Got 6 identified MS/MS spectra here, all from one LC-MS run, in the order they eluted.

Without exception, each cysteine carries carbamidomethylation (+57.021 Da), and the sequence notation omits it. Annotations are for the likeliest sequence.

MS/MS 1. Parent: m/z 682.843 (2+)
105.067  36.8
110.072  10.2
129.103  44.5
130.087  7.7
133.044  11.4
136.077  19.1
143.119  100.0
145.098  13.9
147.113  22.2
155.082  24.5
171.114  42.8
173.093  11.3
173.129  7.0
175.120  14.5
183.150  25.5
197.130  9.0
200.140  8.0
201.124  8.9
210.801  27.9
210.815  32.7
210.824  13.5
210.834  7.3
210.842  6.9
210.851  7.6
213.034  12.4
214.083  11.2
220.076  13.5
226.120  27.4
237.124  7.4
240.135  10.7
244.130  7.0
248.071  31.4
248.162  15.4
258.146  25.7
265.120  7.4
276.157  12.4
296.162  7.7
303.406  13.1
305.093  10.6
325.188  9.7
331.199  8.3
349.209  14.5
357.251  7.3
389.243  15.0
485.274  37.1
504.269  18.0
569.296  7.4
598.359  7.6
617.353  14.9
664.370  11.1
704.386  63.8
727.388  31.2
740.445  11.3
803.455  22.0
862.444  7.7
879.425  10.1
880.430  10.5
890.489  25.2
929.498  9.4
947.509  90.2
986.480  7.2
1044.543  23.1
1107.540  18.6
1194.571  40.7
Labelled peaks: 143.119: a2, 947.509: y9, 704.386: y6, 129.103: y1-H2O, 171.114: b2, 1194.571: y11, 248.071: internal-SC, 226.120: internal-GSV-H2O, 258.146: b3, 890.489: y8, 147.113: y1, 803.455: y7, 1107.540: y10, 504.269: y4, 389.243: y3, 617.353: y5, 220.076: internal-SC-CO, 276.157: y2, 133.044: immonium C(cam), 240.135: b3-H2O, 305.093: internal-SCG, 929.498: y9-H2O, 201.124: internal-IS, 130.087: y1-NH3, 173.129: internal-IS-CO, 244.130: internal-GSV
Candidate sequences:
1. GISCGSVSLDLEK - 99%
Formula: C56H97N15O22S; Measured neutral mass: 1363.671 Da; Residues the ladder does not order: G1-I2

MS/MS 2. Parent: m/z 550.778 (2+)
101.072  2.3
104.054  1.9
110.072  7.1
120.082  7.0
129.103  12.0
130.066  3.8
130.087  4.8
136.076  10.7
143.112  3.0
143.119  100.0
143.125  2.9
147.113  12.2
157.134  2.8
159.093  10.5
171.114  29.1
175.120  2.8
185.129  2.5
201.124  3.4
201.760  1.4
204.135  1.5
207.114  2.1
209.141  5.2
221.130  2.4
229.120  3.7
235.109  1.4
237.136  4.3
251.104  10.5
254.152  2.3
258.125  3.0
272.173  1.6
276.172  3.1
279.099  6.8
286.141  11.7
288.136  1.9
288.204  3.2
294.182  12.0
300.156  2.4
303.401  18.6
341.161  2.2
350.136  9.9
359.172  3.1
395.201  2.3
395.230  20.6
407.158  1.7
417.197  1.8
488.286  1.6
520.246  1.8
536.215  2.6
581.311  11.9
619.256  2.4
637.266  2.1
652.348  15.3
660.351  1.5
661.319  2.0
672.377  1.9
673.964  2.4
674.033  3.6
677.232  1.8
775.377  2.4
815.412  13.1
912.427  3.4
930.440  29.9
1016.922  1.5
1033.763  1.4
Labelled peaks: 143.119: a2, 930.440: y7, 171.114: b2, 395.230: y3, 652.348: y5, 815.412: y6, 147.113: y1, 129.103: y1-H2O, 294.182: y2, 581.311: y4, 286.141: b3, 136.076: immonium Y, 159.093: immonium W, 251.104: internal-DY-CO, 350.136: internal-DYA, 120.082: immonium F, 279.099: internal-DY, 130.087: y1-NH3, 229.120: internal-LD, 912.427: y7-H2O, 201.124: internal-LD-CO, 359.172: internal-AWT, 276.172: y2-H2O, 258.125: internal-AW, 536.215: internal-DYAW, 341.161: internal-AWT-H2O, 207.114: internal-YA-CO, 288.136: internal-WT, 520.246: b5, 235.109: internal-YA
Candidate sequences:
1. GLDYAWTFK - 99%
Formula: C54H73N11O14; Measured neutral mass: 1099.541 Da; Residues the ladder does not order: G1-L2

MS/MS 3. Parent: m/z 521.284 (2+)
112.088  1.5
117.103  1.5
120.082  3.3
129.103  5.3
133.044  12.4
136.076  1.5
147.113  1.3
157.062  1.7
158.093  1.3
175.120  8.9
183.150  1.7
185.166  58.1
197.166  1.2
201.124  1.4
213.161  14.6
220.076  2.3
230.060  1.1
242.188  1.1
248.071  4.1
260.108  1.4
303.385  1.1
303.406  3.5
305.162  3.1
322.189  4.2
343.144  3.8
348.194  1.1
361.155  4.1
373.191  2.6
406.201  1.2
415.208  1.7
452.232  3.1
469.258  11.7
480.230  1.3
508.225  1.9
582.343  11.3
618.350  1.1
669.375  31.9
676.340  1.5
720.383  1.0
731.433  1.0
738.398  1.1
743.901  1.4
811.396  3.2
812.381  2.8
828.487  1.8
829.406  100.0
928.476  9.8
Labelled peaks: 829.406: y6, 185.166: a2, 669.375: y5, 213.161: b2, 133.044: immonium C(cam), 469.258: y3, 582.343: y4, 928.476: y7, 175.120: y1, 322.189: y2, 361.155: internal-CSL, 248.071: internal-CS, 343.144: internal-CSL-H2O, 120.082: immonium F, 811.396: y6-H2O, 305.162: y2-NH3, 452.232: y3-NH3, 812.381: y6-NH3, 373.191: b3, 220.076: internal-CS-CO, 508.225: internal-CSLF, 415.208: y6++, 112.088: immonium R-NH3, 260.108: internal-VC, 201.124: internal-SL, 158.093: y1-NH3, 406.201: y6-H2O++, 230.060: internal-CS-H2O, 348.194: internal-SLF, 720.383: b6
Candidate sequences:
1. LVCSLFFR - 99%
Formula: C49H76N12O11S; Measured neutral mass: 1040.553 Da; Residues the ladder does not order: none

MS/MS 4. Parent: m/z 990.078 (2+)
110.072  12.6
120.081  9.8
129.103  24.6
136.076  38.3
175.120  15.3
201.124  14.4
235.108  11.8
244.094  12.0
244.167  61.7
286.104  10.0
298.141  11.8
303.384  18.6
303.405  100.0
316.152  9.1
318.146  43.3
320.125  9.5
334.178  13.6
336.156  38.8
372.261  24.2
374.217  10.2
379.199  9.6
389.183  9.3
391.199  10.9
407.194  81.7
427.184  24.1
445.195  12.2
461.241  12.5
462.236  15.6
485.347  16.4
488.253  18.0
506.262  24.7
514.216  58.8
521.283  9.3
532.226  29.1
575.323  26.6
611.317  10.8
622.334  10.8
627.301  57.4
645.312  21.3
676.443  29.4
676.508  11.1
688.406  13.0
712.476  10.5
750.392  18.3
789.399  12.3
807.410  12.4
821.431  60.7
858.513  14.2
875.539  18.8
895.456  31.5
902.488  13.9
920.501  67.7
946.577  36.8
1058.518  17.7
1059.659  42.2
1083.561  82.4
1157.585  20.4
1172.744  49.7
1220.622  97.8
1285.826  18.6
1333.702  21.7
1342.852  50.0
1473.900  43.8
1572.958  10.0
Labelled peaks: 407.194: b4, 920.501: b9, 244.167: y2, 1342.852: y12, 1172.744: y10, 1473.900: y13, 318.146: b3-H2O, 1059.659: y9, 336.156: b3, 136.076: immonium Y, 946.577: y8, 506.262: b5, 129.103: y1-H2O, 372.261: y3, 875.539: y7, 1285.826: y11, 488.253: b5-H2O, 485.347: y4, 462.236: internal-AYQV, 858.513: y7-NH3, 902.488: b9-H2O, 334.178: internal-YAV, 807.410: b8, 789.399: b8-H2O, 235.108: internal-YA, 391.199: internal-YQV, 712.476: y6, 1572.958: y14, 379.199: a4, 389.183: b4-H2O
Candidate sequences:
1. ATYAVMGLLIAYQVLKPK - 99%
Formula: C94H155N21O23S; Measured neutral mass: 1978.141 Da; Residues the ladder does not order: A1-Y3, Q13-V14, P17-K18

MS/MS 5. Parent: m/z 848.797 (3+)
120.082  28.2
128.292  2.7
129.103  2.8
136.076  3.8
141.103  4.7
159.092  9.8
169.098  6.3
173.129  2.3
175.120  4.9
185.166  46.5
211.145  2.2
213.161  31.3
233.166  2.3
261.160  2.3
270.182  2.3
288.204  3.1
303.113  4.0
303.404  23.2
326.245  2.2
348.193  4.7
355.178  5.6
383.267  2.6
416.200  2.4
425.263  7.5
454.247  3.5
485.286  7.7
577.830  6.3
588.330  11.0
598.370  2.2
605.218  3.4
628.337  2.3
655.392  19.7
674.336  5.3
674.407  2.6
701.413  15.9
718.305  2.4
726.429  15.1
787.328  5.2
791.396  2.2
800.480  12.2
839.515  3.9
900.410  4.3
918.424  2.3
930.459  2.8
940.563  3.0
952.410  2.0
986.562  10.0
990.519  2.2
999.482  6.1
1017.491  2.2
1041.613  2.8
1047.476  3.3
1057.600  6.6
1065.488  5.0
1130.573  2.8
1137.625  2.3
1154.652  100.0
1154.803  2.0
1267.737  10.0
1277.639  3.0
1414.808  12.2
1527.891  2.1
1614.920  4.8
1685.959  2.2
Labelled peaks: 1154.652: y9, 185.166: a2, 213.161: b2, 120.082: immonium F, 701.413: y5, 800.480: y6, 1414.808: y11, 588.330: y4, 986.562: y7, 1267.737: y10, 159.092: immonium W, 425.263: y3, 1057.600: y8, 577.830: y9++, 169.098: internal-PA, 999.482: b11-H2O, 355.178: internal-PAW, 175.120: y1, 1614.920: y13, 141.103: internal-PA-CO, 348.193: internal-SLF, 303.113: internal-CAA, 136.076: immonium Y, 454.247: internal-PAWV, 288.204: y2, 1277.639: b13, 1130.573: b12, 930.459: b10, 383.267: b4, 261.160: internal-LF, 233.166: internal-LF-CO, 1137.625: y9-NH3, 1685.959: y14, 326.245: b3, 1017.491: b11, 211.145: internal-IP, 1527.891: y12
Candidate sequences:
1. VILGGGMCAASLFIPAWVLYHIR - 99%
Formula: C120H186N30O27S2; Measured neutral mass: 2543.369 Da; Residues the ladder does not order: V1-I2, G5-A9

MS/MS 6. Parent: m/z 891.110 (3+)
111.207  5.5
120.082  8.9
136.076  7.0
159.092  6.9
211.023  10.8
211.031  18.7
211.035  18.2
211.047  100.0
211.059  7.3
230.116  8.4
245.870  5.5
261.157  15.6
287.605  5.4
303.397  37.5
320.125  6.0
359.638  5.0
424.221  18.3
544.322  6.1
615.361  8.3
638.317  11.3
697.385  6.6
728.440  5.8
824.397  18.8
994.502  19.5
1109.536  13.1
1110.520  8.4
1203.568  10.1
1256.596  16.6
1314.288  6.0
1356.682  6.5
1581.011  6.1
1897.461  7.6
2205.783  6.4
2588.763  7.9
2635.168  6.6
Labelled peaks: 994.502: y8, 824.397: y6, 424.221: y3, 1256.596: y10, 261.157: y2, 1109.536: y9, 638.317: y5, 1203.568: b13, 120.082: immonium F, 230.116: b3, 136.076: immonium Y, 159.092: immonium W, 320.125: internal-FDG
Candidate sequences:
1. GATPYGGVNLTDGIVFDGLWDVYNK - 90%
Formula: C123H179N29O38; Measured neutral mass: 2670.308 Da; Residues the ladder does not order: G1-T3, P4-G13, I14-V15, G18-L19, D21-V22, N24-K25

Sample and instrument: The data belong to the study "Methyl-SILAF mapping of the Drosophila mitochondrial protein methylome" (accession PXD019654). Taxonomy: Drosophila melanogaster. The protein sample was treated with trypsin for digestion. Fragmentation type: HCD.